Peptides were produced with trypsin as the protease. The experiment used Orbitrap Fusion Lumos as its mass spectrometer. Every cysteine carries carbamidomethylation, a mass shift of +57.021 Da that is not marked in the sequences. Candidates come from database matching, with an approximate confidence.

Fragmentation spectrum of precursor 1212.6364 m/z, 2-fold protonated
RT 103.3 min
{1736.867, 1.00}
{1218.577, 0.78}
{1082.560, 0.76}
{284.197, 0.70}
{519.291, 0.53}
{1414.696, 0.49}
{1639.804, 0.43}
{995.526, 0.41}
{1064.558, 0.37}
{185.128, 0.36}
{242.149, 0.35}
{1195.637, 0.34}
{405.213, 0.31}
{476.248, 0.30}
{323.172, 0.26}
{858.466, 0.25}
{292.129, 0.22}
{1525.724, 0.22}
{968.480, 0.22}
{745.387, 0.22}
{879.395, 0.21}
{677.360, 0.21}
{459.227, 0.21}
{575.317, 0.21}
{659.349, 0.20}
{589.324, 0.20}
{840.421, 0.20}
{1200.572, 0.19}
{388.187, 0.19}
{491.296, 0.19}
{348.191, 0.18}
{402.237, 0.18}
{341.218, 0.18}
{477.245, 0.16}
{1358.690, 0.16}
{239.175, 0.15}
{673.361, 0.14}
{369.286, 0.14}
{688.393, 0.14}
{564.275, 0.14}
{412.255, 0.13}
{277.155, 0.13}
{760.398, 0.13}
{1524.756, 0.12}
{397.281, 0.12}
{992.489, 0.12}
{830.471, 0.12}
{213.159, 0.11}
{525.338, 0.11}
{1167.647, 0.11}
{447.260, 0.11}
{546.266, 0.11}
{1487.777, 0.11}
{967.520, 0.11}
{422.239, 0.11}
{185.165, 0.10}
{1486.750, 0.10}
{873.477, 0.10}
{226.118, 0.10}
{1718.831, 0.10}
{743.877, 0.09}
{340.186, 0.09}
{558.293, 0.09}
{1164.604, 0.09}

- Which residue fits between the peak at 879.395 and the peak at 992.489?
  The gap equals 113.094 and corresponds to leucine or isoleucine (L/I), which has a residue mass of 113.084.

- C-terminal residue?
  M = methionine.

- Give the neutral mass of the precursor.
  2423.258 Da, which is the difference m/z − 1.00728 multiplied by 2.

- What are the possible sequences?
  LAVIQYPPQPVPELHSIYQTM
Estimated confidence: 0.99

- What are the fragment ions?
  185.128 = b(2), 284.197 = b(3), 323.172 = internal-PPQ, 340.186 = internal-PEL, 341.218 = internal-VIQ, 369.286 = a(4), 397.281 = b(4), 405.213 = internal-IQY, 412.255 = internal-AVIQ, 422.239 = internal-PQPV, 477.245 = internal-PELH, 519.291 = internal-PPQPV, 525.338 = b(5), 564.275 = internal-PELHS, 673.361 = internal-PVPELH, 677.360 = internal-PELHSI, 688.393 = b(6), 879.395 = y(7), 992.489 = y(8), 1200.572 = y(10)-H2O, 1218.577 = y(10), 1414.696 = y(12), 1524.756 = y(13)-H2O, 1525.724 = y(13)-NH3, 1639.804 = y(14), 1718.831 = y(15)-H2O, 1736.867 = y(15)

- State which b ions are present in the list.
  b2, b3, b4, b5 and b6.

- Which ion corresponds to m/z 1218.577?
  m/z 1218.577 corresponds to y(10), i.e. the last 10 residues (PELHSIYQTM), charge 1+.

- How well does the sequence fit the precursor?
  Expected m/z 1212.6352; deviation +1.0 ppm.